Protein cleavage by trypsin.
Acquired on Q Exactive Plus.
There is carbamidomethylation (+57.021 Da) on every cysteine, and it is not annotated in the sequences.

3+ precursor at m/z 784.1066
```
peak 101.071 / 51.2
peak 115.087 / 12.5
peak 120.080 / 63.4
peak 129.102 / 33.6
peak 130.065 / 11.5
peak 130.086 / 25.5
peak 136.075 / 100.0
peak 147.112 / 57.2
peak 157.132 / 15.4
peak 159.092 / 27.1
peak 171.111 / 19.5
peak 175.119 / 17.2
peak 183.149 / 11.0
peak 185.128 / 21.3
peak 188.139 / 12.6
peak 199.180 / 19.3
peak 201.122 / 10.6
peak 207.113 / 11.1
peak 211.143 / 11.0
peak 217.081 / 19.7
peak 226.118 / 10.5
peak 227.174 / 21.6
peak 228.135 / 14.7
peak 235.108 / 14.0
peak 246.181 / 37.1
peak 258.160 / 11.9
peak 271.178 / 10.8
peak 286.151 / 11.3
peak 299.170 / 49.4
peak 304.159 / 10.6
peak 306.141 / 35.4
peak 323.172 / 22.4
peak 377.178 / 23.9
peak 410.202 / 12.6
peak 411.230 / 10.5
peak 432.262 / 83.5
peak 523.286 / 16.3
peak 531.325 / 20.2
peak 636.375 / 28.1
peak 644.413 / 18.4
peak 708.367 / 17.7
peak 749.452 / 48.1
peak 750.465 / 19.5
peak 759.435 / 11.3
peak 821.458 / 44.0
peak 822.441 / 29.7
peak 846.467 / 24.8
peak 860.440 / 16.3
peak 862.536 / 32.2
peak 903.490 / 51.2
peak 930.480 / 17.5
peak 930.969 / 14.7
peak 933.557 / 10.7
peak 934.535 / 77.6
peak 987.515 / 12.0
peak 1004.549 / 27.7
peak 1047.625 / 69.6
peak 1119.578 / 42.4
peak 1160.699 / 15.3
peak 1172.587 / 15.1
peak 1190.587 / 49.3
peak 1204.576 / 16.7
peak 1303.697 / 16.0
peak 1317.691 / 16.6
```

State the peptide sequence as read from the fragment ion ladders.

Precursor record: m/z 784.1066 | charge 3+ | neutral mass 2349.298 Da.

Reading from the C-terminal end, the y series starts at water plus a proton (19.018):
y1 147.112: +128.094 = K
y2 246.181: +99.069 = V
y3 432.262: +186.081 = W
y4 531.325: +99.063 = V
y5 644.413: +113.088 = L/I
y6 759.435: +115.022 = D
y7 846.467: +87.032 = S
y8 903.490: +57.023 = G
y9 1004.549: +101.059 = T
y10 1119.578: +115.029 = D
y12 1303.697: +184.119 = a gap consistent with A + L/I
Step from the last y ion to MH+: 1046.61 = a stretch of undetermined residues

Reading the b ions from the N-terminus, with a proton (1.007) as the start:
b2 171.111: +170.104 = a gap consistent with A + V, or G + L/I
b3 299.170: +128.059 = Q
b? 708.367: +409.197 = a stretch of undetermined residues
b? 821.458: +113.091 = L/I
b? 934.535: +113.077 = L/I
b? 1047.625: +113.090 = L/I
b? 1160.699: +113.074 = L/I

Given the precursor mass, the b ion at 1160.699 and the y ion at 1119.578 break bonds that are 71.04 apart: A

That gives (170.104 Da)Q(409.197 Da)LLLLADTGSDLVWVK; these steps do not settle the rest. Mass does not tell L from I, so L stands for either.

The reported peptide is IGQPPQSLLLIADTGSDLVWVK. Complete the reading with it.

170.104 = IG (calculated 170.106)
409.197 = PPQS (calculated 409.196)
Calculated mass 2349.294 Da; observed 2349.298 Da.

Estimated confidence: 99%
Ions assigned: 101.07 (imm(Q)), 129.10 (y1-H2O), 130.09 (y1-NH3), 147.11 (y1), 157.13 (int. IA-CO), 159.09 (imm(W)), 171.11 (b2), 185.13 (int. IA), 199.18 (int. LL-CO), 201.12 (int. SL), 217.08 (int. DT), 226.12 (int. QP), 227.17 (int. LL), 246.18 (y2), 271.18 (a3), 299.17 (b3), 323.17 (int. QPP), 410.20 (int. PPQS), 432.26 (y3), 523.29 (int. PPQSL), 531.33 (y4), 636.38 (int. PPQSLL), 644.41 (y5), 708.37 (b7), 759.44 (y6), 821.46 (b8), 846.47 (y7), 903.49 (y8), 934.54 (b9), 987.52 (y9-NH3), 1004.55 (y9), 1047.63 (b10), 1119.58 (y10), 1160.70 (b11), 1172.59 (y11-H2O), 1190.59 (y11), 1303.70 (y12)